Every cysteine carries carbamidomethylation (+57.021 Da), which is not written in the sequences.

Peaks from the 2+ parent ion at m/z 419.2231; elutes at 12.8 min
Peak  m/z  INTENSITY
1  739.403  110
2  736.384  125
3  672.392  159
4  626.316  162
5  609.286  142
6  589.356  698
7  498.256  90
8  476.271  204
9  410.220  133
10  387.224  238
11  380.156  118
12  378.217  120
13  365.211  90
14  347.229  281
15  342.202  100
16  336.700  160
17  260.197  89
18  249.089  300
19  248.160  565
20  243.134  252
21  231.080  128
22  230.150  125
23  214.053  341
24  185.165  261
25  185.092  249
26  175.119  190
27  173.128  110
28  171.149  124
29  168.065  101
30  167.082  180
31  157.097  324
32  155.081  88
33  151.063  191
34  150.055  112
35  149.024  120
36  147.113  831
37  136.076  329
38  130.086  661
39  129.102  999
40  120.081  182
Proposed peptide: M[Oxidation]TLESLK
ID confidence: unlikely
Other possibilities: M[Oxidation]TIESIK [unlikely]; M[Oxidation]TLESIK [unlikely]
Leucine and isoleucine cannot be told apart here.
Measured neutral mass: 836.432 Da
Matched peaks for the leading candidate: 129.10 [y1-H2O] | 130.09 [y1-NH3] | 147.11 [y1] | 185.09 [b2-CH4SO] | 231.08 [b2-H2O] | 249.09 [b2] | 260.20 [y2] | 336.70 [y6-H2O++] | 347.23 [y3] | 387.22 [precursor-CH4SO++] | 410.22 [precursor-H2O++] | 476.27 [y4] | 589.36 [y5] | 672.39 [y6-H2O]

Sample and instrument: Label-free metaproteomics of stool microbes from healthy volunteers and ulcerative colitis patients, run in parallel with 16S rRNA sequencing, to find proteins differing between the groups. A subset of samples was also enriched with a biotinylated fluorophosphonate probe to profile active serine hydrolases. The sample: organism: human gut microbiota; material: fecal microbes (stool). The enzyme used for digestion was trypsin. The instrument was Orbitrap Fusion, and the fragmentation method was HCD.